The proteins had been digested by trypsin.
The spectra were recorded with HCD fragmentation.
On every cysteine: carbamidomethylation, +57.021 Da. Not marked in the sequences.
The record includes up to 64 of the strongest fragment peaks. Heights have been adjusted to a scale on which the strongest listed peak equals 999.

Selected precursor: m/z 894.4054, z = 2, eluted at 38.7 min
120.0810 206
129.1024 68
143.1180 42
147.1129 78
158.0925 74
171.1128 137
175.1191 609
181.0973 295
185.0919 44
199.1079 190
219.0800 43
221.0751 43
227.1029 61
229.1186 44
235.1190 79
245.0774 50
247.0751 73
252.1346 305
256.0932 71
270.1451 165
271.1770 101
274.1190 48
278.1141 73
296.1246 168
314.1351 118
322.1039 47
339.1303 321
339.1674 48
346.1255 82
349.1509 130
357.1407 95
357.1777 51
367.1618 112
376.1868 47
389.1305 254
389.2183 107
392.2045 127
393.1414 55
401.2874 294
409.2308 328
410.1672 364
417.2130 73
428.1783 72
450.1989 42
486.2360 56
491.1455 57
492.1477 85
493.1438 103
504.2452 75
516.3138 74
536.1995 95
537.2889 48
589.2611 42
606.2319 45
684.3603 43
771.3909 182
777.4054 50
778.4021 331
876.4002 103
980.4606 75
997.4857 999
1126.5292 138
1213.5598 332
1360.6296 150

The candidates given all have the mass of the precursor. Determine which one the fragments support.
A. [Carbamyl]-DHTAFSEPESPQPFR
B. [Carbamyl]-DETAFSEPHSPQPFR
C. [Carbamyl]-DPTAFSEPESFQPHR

Choose C, [Carbamyl]-DPTAFSEPESFQPHR.

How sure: 99%
Fragment matches:
immonium F 120.0810
y1-17 158.0925
int PT-28 171.1128
y1 175.1191
int PT-18 181.0973
int PT 199.1079
int EP 227.1029
int PH 235.1190
int PTA-18 252.1346
b2 256.0932
int PTA 270.1451
int SEP-18 296.1246
int SEP 314.1351
b3-18 339.1303
b3 357.1407
y3-17 392.2045
y3 409.2308
b4-18 410.1672
int PTAF 417.2130
b4 428.1783
int PTAFS 504.2452
y4 537.2889
int PESFQ 589.2611
y5 684.3603
y6 771.3909
y8-17 980.4606
y8 997.4857
y9 1126.5292
y10 1213.5598
y11 1360.6296